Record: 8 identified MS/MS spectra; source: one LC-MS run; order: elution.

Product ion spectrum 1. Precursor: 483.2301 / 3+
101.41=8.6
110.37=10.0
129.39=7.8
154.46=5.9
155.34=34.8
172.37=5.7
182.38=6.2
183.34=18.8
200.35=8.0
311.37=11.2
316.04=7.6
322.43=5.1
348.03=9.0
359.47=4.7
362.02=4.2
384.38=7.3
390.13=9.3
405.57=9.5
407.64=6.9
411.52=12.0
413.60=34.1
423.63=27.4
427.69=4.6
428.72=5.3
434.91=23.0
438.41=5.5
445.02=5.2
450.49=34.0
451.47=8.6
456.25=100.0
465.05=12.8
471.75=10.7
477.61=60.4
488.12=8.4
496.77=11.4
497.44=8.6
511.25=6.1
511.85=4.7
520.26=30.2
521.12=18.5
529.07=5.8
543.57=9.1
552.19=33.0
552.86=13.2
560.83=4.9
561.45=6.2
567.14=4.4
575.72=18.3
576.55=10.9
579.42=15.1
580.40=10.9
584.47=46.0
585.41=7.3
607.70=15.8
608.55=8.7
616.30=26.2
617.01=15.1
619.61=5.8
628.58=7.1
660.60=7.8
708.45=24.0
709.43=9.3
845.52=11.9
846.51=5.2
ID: QAQQM[Oxidation]HEEFRK
Confidence: 99%
Mods: oxidation on M5
Formula: C60H94N20O20S
Calculated monoisotopic mass: 1446.6674 Da
Backbone bonds with an ion: 7 of 10
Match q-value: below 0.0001
What each peak is:
101.41=8.6 "unassigned"
110.37=10.0 "unassigned"
129.39=7.8 "unassigned"
154.46=5.9 "unassigned"
155.34=34.8 "unassigned"
172.37=5.7 "unassigned"
182.38=6.2 "unassigned"
183.34=18.8 "unassigned"
200.35=8.0 "unassigned"
311.37=11.2 "unassigned"
316.04=7.6 "unassigned"
322.43=5.1 "unassigned"
348.03=9.0 "unassigned"
359.47=4.7 "unassigned"
362.02=4.2 "unassigned"
384.38=7.3 "unassigned"
390.13=9.3 "unassigned"
405.57=9.5 "unassigned"
407.64=6.9 "unassigned"
411.52=12.0 "unassigned"
413.60=34.1 "unassigned"
423.63=27.4 "y6(2+)"
427.69=4.6 "unassigned"
428.72=5.3 "unassigned"
434.91=23.0 "unassigned"
438.41=5.5 "unassigned"
445.02=5.2 "unassigned"
450.49=34.0 "y3"
451.47=8.6 "y3 iso1"
456.25=100.0 "b4"
465.05=12.8 "unassigned"
471.75=10.7 "unassigned"
477.61=60.4 "precursor-H2O(3+)"
488.12=8.4 "unassigned"
496.77=11.4 "y7(2+)"
497.44=8.6 "unassigned"
511.25=6.1 "unassigned"
511.85=4.7 "unassigned"
520.26=30.2 "unassigned"
521.12=18.5 "unassigned"
529.07=5.8 "unassigned"
543.57=9.1 "unassigned"
552.19=33.0 "unassigned"
552.86=13.2 "unassigned"
560.83=4.9 "y8(2+)"
561.45=6.2 "unassigned"
567.14=4.4 "unassigned"
575.72=18.3 "unassigned"
576.55=10.9 "unassigned"
579.42=15.1 "y4"
580.40=10.9 "unassigned"
584.47=46.0 "unassigned"
585.41=7.3 "unassigned"
607.70=15.8 "unassigned"
608.55=8.7 "unassigned"
616.30=26.2 "unassigned"
617.01=15.1 "unassigned"
619.61=5.8 "unassigned"
628.58=7.1 "unassigned"
660.60=7.8 "y10(2+)"
708.45=24.0 "y5"
709.43=9.3 "y5 iso1"
845.52=11.9 "y6"
846.51=5.2 "y6 iso1"

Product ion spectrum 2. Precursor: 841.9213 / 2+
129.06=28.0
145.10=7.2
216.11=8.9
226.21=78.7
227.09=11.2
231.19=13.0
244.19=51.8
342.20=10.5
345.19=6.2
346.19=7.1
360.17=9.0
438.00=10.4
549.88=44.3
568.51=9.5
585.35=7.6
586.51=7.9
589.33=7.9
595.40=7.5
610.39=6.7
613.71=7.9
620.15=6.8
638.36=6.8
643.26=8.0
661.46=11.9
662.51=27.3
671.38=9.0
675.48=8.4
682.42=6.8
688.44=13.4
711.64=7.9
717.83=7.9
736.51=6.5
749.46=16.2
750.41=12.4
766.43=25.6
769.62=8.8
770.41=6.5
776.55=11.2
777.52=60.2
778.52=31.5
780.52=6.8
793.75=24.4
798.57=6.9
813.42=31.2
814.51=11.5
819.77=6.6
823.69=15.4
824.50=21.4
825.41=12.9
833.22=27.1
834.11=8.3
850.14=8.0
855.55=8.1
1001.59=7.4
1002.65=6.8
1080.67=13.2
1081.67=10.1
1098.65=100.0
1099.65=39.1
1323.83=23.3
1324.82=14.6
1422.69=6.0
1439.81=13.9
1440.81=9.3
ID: SGSQPKPPQDNTTTPK
Confidence: 99%
Mods: none
Formula: C70H115N21O27
Calculated monoisotopic mass: 1681.8271 Da
Backbone bonds with an ion: 9 of 15
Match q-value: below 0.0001
What each peak is:
129.06=28.0 "unassigned"
145.10=7.2 "b2"
216.11=8.9 "unassigned"
226.21=78.7 "y2-H2O"
227.09=11.2 "unassigned"
231.19=13.0 "unassigned"
244.19=51.8 "y2"
342.20=10.5 "b4-H2O"
345.19=6.2 "y3"
346.19=7.1 "unassigned"
360.17=9.0 "b4"
438.00=10.4 "unassigned"
549.88=44.3 "y10(2+)"
568.51=9.5 "b6-NH3"
585.35=7.6 "b6"
586.51=7.9 "unassigned"
589.33=7.9 "unassigned"
595.40=7.5 "unassigned"
610.39=6.7 "unassigned"
613.71=7.9 "unassigned"
620.15=6.8 "unassigned"
638.36=6.8 "unassigned"
643.26=8.0 "unassigned"
661.46=11.9 "y6"
662.51=27.3 "y12(2+)"
671.38=9.0 "unassigned"
675.48=8.4 "unassigned"
682.42=6.8 "b7"
688.44=13.4 "unassigned"
711.64=7.9 "unassigned"
717.83=7.9 "unassigned"
736.51=6.5 "unassigned"
749.46=16.2 "unassigned"
750.41=12.4 "unassigned"
766.43=25.6 "unassigned"
769.62=8.8 "unassigned"
770.41=6.5 "unassigned"
776.55=11.2 "y7"
777.52=60.2 "unassigned"
778.52=31.5 "unassigned"
780.52=6.8 "unassigned"
793.75=24.4 "unassigned"
798.57=6.9 "y15(2+)"
813.42=31.2 "unassigned"
814.51=11.5 "unassigned"
819.77=6.6 "unassigned"
823.69=15.4 "unassigned"
824.50=21.4 "unassigned"
825.41=12.9 "unassigned"
833.22=27.1 "precursor-H2O(2+)"
834.11=8.3 "unassigned"
850.14=8.0 "unassigned"
855.55=8.1 "unassigned"
1001.59=7.4 "y9"
1002.65=6.8 "unassigned"
1080.67=13.2 "y10-H2O"
1081.67=10.1 "y10-H2O iso1"
1098.65=100.0 "y10"
1099.65=39.1 "y10 iso1"
1323.83=23.3 "y12"
1324.82=14.6 "y12 iso1"
1422.69=6.0 "b14-NH3"
1439.81=13.9 "b14"
1440.81=9.3 "b14 iso1"

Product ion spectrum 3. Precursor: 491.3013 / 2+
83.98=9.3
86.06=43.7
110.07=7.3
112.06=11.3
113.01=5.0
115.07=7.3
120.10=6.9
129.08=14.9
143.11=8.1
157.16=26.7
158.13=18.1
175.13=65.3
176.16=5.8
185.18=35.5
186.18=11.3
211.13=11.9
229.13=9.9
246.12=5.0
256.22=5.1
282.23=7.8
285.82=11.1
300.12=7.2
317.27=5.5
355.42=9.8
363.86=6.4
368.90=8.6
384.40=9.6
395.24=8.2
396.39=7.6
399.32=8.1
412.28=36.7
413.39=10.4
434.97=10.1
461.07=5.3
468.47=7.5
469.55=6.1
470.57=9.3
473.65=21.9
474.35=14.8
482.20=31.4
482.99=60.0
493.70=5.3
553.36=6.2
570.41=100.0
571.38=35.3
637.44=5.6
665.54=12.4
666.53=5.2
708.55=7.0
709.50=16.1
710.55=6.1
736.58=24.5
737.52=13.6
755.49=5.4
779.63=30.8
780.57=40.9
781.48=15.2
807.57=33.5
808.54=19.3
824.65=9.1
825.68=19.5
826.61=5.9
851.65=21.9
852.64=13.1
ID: LAARPGVAAR
Confidence: 99%
Mods: none
Formula: C42H76N16O11
Calculated monoisotopic mass: 980.5879 Da
Backbone bonds with an ion: 7 of 9
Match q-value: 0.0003
What each peak is:
83.98=9.3 "unassigned"
86.06=43.7 "unassigned"
110.07=7.3 "unassigned"
112.06=11.3 "unassigned"
113.01=5.0 "unassigned"
115.07=7.3 "unassigned"
120.10=6.9 "unassigned"
129.08=14.9 "unassigned"
143.11=8.1 "unassigned"
157.16=26.7 "a2 or y1-H2O"
158.13=18.1 "unassigned"
175.13=65.3 "y1"
176.16=5.8 "unassigned"
185.18=35.5 "b2"
186.18=11.3 "unassigned"
211.13=11.9 "unassigned"
229.13=9.9 "y2-NH3"
246.12=5.0 "y2"
256.22=5.1 "b3"
282.23=7.8 "unassigned"
285.82=11.1 "y6(2+)"
300.12=7.2 "y3-NH3"
317.27=5.5 "y3"
355.42=9.8 "unassigned"
363.86=6.4 "y7(2+)"
368.90=8.6 "b8(2+)"
384.40=9.6 "a4"
395.24=8.2 "b4-NH3"
396.39=7.6 "unassigned"
399.32=8.1 "y4-NH3 or y8(2+)"
412.28=36.7 "b4"
413.39=10.4 "b4 iso1"
434.97=10.1 "y9(2+)"
461.07=5.3 "unassigned"
468.47=7.5 "unassigned"
469.55=6.1 "unassigned"
470.57=9.3 "unassigned"
473.65=21.9 "unassigned"
474.35=14.8 "unassigned"
482.20=31.4 "precursor-H2O(2+)"
482.99=60.0 "unassigned"
493.70=5.3 "unassigned"
553.36=6.2 "y6-NH3"
570.41=100.0 "y6"
571.38=35.3 "y6 iso1"
637.44=5.6 "a7"
665.54=12.4 "b7"
666.53=5.2 "b7 iso1"
708.55=7.0 "unassigned"
709.50=16.1 "y7-NH3"
710.55=6.1 "y7-NH3 iso1"
736.58=24.5 "b8"
737.52=13.6 "b8 iso1"
755.49=5.4 "unassigned"
779.63=30.8 "unassigned"
780.57=40.9 "unassigned"
781.48=15.2 "unassigned"
807.57=33.5 "b9"
808.54=19.3 "b9 iso1"
824.65=9.1 "unassigned"
825.68=19.5 "unassigned"
826.61=5.9 "unassigned"
851.65=21.9 "y9-NH3"
852.64=13.1 "y9-NH3 iso1"

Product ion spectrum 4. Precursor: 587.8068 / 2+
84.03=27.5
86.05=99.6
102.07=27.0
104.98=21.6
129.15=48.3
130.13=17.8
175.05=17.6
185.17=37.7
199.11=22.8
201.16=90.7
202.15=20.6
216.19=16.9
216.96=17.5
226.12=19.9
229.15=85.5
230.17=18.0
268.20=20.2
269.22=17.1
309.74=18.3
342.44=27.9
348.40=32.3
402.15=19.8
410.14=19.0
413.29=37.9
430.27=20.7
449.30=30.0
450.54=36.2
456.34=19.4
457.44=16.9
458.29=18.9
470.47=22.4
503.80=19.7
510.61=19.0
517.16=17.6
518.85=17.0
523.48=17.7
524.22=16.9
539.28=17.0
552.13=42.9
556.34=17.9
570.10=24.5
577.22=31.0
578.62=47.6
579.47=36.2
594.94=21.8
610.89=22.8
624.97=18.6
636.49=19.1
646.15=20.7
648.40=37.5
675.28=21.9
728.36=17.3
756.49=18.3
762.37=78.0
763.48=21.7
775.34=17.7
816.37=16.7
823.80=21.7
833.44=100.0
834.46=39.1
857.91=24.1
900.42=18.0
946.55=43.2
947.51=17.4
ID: DLLANAQTGSGK
Confidence: 99%
Mods: none
Formula: C48H83N15O19
Calculated monoisotopic mass: 1173.5990 Da
Backbone bonds with an ion: 7 of 11
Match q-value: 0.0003
What each peak is:
84.03=27.5 "unassigned"
86.05=99.6 "imm L/I"
102.07=27.0 "unassigned"
104.98=21.6 "unassigned"
129.15=48.3 "y1-H2O"
130.13=17.8 "unassigned"
175.05=17.6 "unassigned"
185.17=37.7 "unassigned"
199.11=22.8 "unassigned"
201.16=90.7 "a2"
202.15=20.6 "unassigned"
216.19=16.9 "unassigned"
216.96=17.5 "unassigned"
226.12=19.9 "unassigned"
229.15=85.5 "b2"
230.17=18.0 "unassigned"
268.20=20.2 "unassigned"
269.22=17.1 "unassigned"
309.74=18.3 "unassigned"
342.44=27.9 "unassigned"
348.40=32.3 "y4"
402.15=19.8 "unassigned"
410.14=19.0 "unassigned"
413.29=37.9 "b4"
430.27=20.7 "unassigned"
449.30=30.0 "y5"
450.54=36.2 "unassigned"
456.34=19.4 "unassigned"
457.44=16.9 "unassigned"
458.29=18.9 "unassigned"
470.47=22.4 "unassigned"
503.80=19.7 "unassigned"
510.61=19.0 "unassigned"
517.16=17.6 "unassigned"
518.85=17.0 "unassigned"
523.48=17.7 "unassigned"
524.22=16.9 "unassigned"
539.28=17.0 "unassigned"
552.13=42.9 "unassigned"
556.34=17.9 "unassigned"
570.10=24.5 "unassigned"
577.22=31.0 "y6"
578.62=47.6 "precursor-H2O(2+)"
579.47=36.2 "unassigned"
594.94=21.8 "unassigned"
610.89=22.8 "unassigned"
624.97=18.6 "unassigned"
636.49=19.1 "unassigned"
646.15=20.7 "unassigned"
648.40=37.5 "y7"
675.28=21.9 "unassigned"
728.36=17.3 "unassigned"
756.49=18.3 "unassigned"
762.37=78.0 "y8"
763.48=21.7 "y8 iso1"
775.34=17.7 "unassigned"
816.37=16.7 "unassigned"
823.80=21.7 "unassigned"
833.44=100.0 "y9"
834.46=39.1 "y9 iso1"
857.91=24.1 "unassigned"
900.42=18.0 "unassigned"
946.55=43.2 "y10"
947.51=17.4 "y10 iso1"

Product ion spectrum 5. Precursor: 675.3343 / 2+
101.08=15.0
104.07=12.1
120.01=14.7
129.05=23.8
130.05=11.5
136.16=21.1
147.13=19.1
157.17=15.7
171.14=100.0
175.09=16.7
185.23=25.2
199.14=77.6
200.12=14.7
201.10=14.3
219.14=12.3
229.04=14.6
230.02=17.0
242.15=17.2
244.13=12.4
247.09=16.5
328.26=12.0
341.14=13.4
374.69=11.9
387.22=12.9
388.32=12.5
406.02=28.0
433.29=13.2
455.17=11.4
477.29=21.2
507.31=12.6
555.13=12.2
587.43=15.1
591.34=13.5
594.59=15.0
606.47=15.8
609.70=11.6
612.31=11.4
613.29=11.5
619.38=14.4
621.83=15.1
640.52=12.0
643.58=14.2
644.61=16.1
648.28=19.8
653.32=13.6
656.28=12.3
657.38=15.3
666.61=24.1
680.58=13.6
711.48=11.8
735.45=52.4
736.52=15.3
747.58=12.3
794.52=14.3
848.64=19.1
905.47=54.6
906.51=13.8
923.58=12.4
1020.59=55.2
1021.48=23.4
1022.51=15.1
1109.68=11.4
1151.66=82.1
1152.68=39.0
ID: VVMDGIEEATTGK
Confidence: 99%
Mods: none
Formula: C56H96N14O22S
Calculated monoisotopic mass: 1348.6544 Da
Backbone bonds with an ion: 8 of 12
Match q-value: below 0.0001
What each peak is:
101.08=15.0 "unassigned"
104.07=12.1 "imm M"
120.01=14.7 "unassigned"
129.05=23.8 "unassigned"
130.05=11.5 "unassigned"
136.16=21.1 "unassigned"
147.13=19.1 "y1"
157.17=15.7 "unassigned"
171.14=100.0 "a2"
175.09=16.7 "unassigned"
185.23=25.2 "unassigned"
199.14=77.6 "b2"
200.12=14.7 "unassigned"
201.10=14.3 "unassigned"
219.14=12.3 "unassigned"
229.04=14.6 "unassigned"
230.02=17.0 "unassigned"
242.15=17.2 "unassigned"
244.13=12.4 "unassigned"
247.09=16.5 "unassigned"
328.26=12.0 "unassigned"
341.14=13.4 "unassigned"
374.69=11.9 "unassigned"
387.22=12.9 "unassigned"
388.32=12.5 "unassigned"
406.02=28.0 "unassigned"
433.29=13.2 "unassigned"
455.17=11.4 "unassigned"
477.29=21.2 "y5"
507.31=12.6 "unassigned"
555.13=12.2 "unassigned"
587.43=15.1 "unassigned"
591.34=13.5 "unassigned"
594.59=15.0 "unassigned"
606.47=15.8 "y6"
609.70=11.6 "unassigned"
612.31=11.4 "unassigned"
613.29=11.5 "unassigned"
619.38=14.4 "unassigned"
621.83=15.1 "unassigned"
640.52=12.0 "unassigned"
643.58=14.2 "unassigned"
644.61=16.1 "unassigned"
648.28=19.8 "unassigned"
653.32=13.6 "unassigned"
656.28=12.3 "unassigned"
657.38=15.3 "unassigned"
666.61=24.1 "precursor-H2O(2+)"
680.58=13.6 "unassigned"
711.48=11.8 "unassigned"
735.45=52.4 "y7"
736.52=15.3 "y7 iso1"
747.58=12.3 "unassigned"
794.52=14.3 "unassigned"
848.64=19.1 "y8"
905.47=54.6 "y9"
906.51=13.8 "y9 iso1"
923.58=12.4 "unassigned"
1020.59=55.2 "y10"
1021.48=23.4 "y10 iso1"
1022.51=15.1 "unassigned"
1109.68=11.4 "unassigned"
1151.66=82.1 "y11"
1152.68=39.0 "y11 iso1"

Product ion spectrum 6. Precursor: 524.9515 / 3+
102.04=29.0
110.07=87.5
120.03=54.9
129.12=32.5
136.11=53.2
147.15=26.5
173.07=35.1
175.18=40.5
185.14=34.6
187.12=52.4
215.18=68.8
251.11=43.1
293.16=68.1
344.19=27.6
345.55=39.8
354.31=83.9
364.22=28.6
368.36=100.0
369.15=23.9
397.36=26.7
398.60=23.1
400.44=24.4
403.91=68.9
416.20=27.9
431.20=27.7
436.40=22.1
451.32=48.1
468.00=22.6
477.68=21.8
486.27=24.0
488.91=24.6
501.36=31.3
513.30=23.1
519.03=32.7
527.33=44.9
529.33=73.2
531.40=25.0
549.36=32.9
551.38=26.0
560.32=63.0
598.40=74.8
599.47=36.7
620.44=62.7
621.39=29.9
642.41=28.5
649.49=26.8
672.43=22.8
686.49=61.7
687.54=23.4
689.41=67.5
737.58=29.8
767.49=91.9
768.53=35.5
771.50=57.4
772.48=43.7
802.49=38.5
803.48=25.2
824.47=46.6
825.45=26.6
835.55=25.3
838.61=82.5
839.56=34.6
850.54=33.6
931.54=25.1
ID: QRLEAHAFALNFR
Confidence: 99%
Mods: none
Formula: C71H109N23O18
Calculated monoisotopic mass: 1571.8321 Da
Backbone bonds with an ion: 8 of 12
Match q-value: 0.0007
What each peak is:
102.04=29.0 "unassigned"
110.07=87.5 "imm H"
120.03=54.9 "imm F"
129.12=32.5 "unassigned"
136.11=53.2 "unassigned"
147.15=26.5 "unassigned"
173.07=35.1 "unassigned"
175.18=40.5 "y1"
185.14=34.6 "unassigned"
187.12=52.4 "unassigned"
215.18=68.8 "unassigned"
251.11=43.1 "unassigned"
293.16=68.1 "unassigned"
344.19=27.6 "unassigned"
345.55=39.8 "unassigned"
354.31=83.9 "unassigned"
364.22=28.6 "unassigned"
368.36=100.0 "b6(2+)"
369.15=23.9 "unassigned"
397.36=26.7 "unassigned"
398.60=23.1 "unassigned"
400.44=24.4 "unassigned"
403.91=68.9 "b7(2+)"
416.20=27.9 "unassigned"
431.20=27.7 "unassigned"
436.40=22.1 "y3"
451.32=48.1 "unassigned"
468.00=22.6 "unassigned"
477.68=21.8 "b8(2+)"
486.27=24.0 "unassigned"
488.91=24.6 "unassigned"
501.36=31.3 "unassigned"
513.30=23.1 "unassigned"
519.03=32.7 "precursor-H2O(3+)"
527.33=44.9 "b4"
529.33=73.2 "unassigned"
531.40=25.0 "y4-H2O"
549.36=32.9 "y4"
551.38=26.0 "unassigned"
560.32=63.0 "unassigned"
598.40=74.8 "b5"
599.47=36.7 "b5 iso1"
620.44=62.7 "y5"
621.39=29.9 "y5 iso1"
642.41=28.5 "unassigned"
649.49=26.8 "unassigned"
672.43=22.8 "unassigned"
686.49=61.7 "unassigned"
687.54=23.4 "unassigned"
689.41=67.5 "unassigned"
737.58=29.8 "unassigned"
767.49=91.9 "y6"
768.53=35.5 "y6 iso1"
771.50=57.4 "unassigned"
772.48=43.7 "unassigned"
802.49=38.5 "unassigned"
803.48=25.2 "unassigned"
824.47=46.6 "unassigned"
825.45=26.6 "unassigned"
835.55=25.3 "unassigned"
838.61=82.5 "y7"
839.56=34.6 "y7 iso1"
850.54=33.6 "unassigned"
931.54=25.1 "unassigned"

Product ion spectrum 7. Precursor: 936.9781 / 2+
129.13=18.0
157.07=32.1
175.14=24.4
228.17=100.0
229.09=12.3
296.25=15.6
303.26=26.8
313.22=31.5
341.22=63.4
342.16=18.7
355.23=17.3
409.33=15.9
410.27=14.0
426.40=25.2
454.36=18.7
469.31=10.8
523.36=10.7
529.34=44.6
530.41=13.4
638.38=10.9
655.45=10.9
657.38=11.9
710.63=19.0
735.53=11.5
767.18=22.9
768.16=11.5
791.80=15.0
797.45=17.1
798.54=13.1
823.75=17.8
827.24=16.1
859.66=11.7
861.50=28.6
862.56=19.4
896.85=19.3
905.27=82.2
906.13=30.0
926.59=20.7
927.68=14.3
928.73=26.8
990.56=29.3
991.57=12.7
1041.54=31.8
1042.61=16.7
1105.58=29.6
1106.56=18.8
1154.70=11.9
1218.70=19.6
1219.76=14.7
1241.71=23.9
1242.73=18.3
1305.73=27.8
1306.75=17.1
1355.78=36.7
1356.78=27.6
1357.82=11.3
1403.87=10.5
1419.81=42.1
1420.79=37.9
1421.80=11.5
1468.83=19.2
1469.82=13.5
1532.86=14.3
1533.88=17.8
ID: GVALLNSLDEGM[Oxidation]QPEKR
Confidence: 99%
Mods: oxidation on M12
Formula: C78H133N23O28S
Calculated monoisotopic mass: 1871.9411 Da
Backbone bonds with an ion: 13 of 16
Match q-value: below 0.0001
What each peak is:
129.13=18.0 "a2"
157.07=32.1 "b2"
175.14=24.4 "y1"
228.17=100.0 "b3"
229.09=12.3 "unassigned"
296.25=15.6 "unassigned"
303.26=26.8 "y2"
313.22=31.5 "a4"
341.22=63.4 "b4"
342.16=18.7 "unassigned"
355.23=17.3 "unassigned"
409.33=15.9 "unassigned"
410.27=14.0 "unassigned"
426.40=25.2 "a5"
454.36=18.7 "b5"
469.31=10.8 "unassigned"
523.36=10.7 "unassigned"
529.34=44.6 "y4"
530.41=13.4 "y4 iso1"
638.38=10.9 "b7-NH3"
655.45=10.9 "b7"
657.38=11.9 "y5"
710.63=19.0 "y12(2+)"
735.53=11.5 "unassigned"
767.18=22.9 "y13(2+)"
768.16=11.5 "unassigned"
791.80=15.0 "unassigned"
797.45=17.1 "unassigned"
798.54=13.1 "unassigned"
823.75=17.8 "y14(2+)"
827.24=16.1 "unassigned"
859.66=11.7 "unassigned"
861.50=28.6 "y7"
862.56=19.4 "y7 iso1"
896.85=19.3 "unassigned"
905.27=82.2 "unassigned"
906.13=30.0 "unassigned"
926.59=20.7 "unassigned"
927.68=14.3 "unassigned"
928.73=26.8 "unassigned"
990.56=29.3 "y8"
991.57=12.7 "y8 iso1"
1041.54=31.8 "unassigned"
1042.61=16.7 "unassigned"
1105.58=29.6 "y9"
1106.56=18.8 "y9 iso1"
1154.70=11.9 "unassigned"
1218.70=19.6 "y10"
1219.76=14.7 "y10 iso1"
1241.71=23.9 "unassigned"
1242.73=18.3 "unassigned"
1305.73=27.8 "y11"
1306.75=17.1 "y11 iso1"
1355.78=36.7 "unassigned"
1356.78=27.6 "unassigned"
1357.82=11.3 "unassigned"
1403.87=10.5 "unassigned"
1419.81=42.1 "y12"
1420.79=37.9 "y12 iso1"
1421.80=11.5 "unassigned"
1468.83=19.2 "unassigned"
1469.82=13.5 "unassigned"
1532.86=14.3 "y13"
1533.88=17.8 "unassigned"

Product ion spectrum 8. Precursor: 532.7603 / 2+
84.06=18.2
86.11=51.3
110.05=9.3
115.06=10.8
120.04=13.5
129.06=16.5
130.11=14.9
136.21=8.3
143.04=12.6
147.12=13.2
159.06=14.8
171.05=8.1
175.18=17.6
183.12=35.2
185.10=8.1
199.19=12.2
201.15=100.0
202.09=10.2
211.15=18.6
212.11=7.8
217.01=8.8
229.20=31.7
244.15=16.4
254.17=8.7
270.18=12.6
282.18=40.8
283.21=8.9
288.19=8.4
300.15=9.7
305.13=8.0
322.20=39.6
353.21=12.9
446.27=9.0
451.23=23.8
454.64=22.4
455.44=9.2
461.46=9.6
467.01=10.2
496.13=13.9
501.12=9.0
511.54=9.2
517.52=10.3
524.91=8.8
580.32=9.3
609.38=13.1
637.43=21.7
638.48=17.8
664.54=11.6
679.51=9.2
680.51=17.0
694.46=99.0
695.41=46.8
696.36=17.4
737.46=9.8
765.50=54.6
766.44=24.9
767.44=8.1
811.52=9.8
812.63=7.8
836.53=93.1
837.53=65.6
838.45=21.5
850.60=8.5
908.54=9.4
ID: EVAAGWEFR
Confidence: 99%
Mods: none
Formula: C49H69N13O14
Calculated monoisotopic mass: 1063.5087 Da
Backbone bonds with an ion: 7 of 8
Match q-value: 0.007
What each peak is:
84.06=18.2 "unassigned"
86.11=51.3 "unassigned"
110.05=9.3 "unassigned"
115.06=10.8 "unassigned"
120.04=13.5 "imm F"
129.06=16.5 "unassigned"
130.11=14.9 "unassigned"
136.21=8.3 "unassigned"
143.04=12.6 "unassigned"
147.12=13.2 "unassigned"
159.06=14.8 "imm W"
171.05=8.1 "unassigned"
175.18=17.6 "y1"
183.12=35.2 "unassigned"
185.10=8.1 "unassigned"
199.19=12.2 "unassigned"
201.15=100.0 "a2"
202.09=10.2 "unassigned"
211.15=18.6 "b2-H2O"
212.11=7.8 "unassigned"
217.01=8.8 "unassigned"
229.20=31.7 "b2"
244.15=16.4 "unassigned"
254.17=8.7 "unassigned"
270.18=12.6 "unassigned"
282.18=40.8 "b3-H2O"
283.21=8.9 "unassigned"
288.19=8.4 "unassigned"
300.15=9.7 "b3"
305.13=8.0 "y2-NH3"
322.20=39.6 "y2"
353.21=12.9 "b4-H2O"
446.27=9.0 "unassigned"
451.23=23.8 "y3"
454.64=22.4 "unassigned"
455.44=9.2 "unassigned"
461.46=9.6 "unassigned"
467.01=10.2 "unassigned"
496.13=13.9 "unassigned"
501.12=9.0 "unassigned"
511.54=9.2 "unassigned"
517.52=10.3 "unassigned"
524.91=8.8 "unassigned"
580.32=9.3 "unassigned"
609.38=13.1 "unassigned"
637.43=21.7 "y4"
638.48=17.8 "unassigned"
664.54=11.6 "unassigned"
679.51=9.2 "unassigned"
680.51=17.0 "unassigned"
694.46=99.0 "y5"
695.41=46.8 "y5 iso1"
696.36=17.4 "unassigned"
737.46=9.8 "unassigned"
765.50=54.6 "y6"
766.44=24.9 "y6 iso1"
767.44=8.1 "unassigned"
811.52=9.8 "unassigned"
812.63=7.8 "unassigned"
836.53=93.1 "y7"
837.53=65.6 "unassigned"
838.45=21.5 "unassigned"
850.60=8.5 "unassigned"
908.54=9.4 "unassigned"

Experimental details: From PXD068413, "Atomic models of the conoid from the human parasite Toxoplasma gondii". organism=Toxoplasma gondii. The sample was digested using trypsin. Tandem mass spectra were obtained on Orbitrap Eclipse. Expect fragment mass errors of up to 0.5 m/z.